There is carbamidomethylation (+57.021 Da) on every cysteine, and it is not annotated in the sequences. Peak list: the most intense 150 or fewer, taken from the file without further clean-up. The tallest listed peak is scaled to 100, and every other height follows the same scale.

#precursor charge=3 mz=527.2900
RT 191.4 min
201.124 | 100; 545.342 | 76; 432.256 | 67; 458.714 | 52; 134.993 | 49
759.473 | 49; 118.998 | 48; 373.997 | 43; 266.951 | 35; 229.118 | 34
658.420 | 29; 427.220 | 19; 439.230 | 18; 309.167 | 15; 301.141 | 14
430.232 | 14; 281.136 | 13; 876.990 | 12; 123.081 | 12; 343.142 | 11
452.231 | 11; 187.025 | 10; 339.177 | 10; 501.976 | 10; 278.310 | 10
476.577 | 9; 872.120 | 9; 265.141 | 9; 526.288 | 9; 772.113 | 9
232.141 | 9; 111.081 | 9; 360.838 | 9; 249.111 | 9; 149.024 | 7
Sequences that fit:
* DLFSVCVTLLSLGR: probable
Chemical formula: C70H118N18O21S | Theoretical neutral mass: 1578.8440 Da | Precursor error: +2.7 ppm | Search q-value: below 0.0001 | Species: Caenorhabditis elegans | Precursor neutral mass: 1578.848 Da | Order not fixed by the main ion series: D1-L2, F3-V7, S11-L12, G13-R14
Fragment ions: a(2) (201.124); b(2) (229.118); y(2) (232.141); y(4) (432.256); y(5) (545.342); y(6) (658.420); y(7) (759.473)

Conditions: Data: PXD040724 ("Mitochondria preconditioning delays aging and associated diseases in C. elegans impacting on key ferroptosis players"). Species: Caenorhabditis elegans. Experimental condition: material: whole worms; extract: tryptic digest of worm lysate. The peptides result from digestion with trypsin. The instrument used was Q Exactive.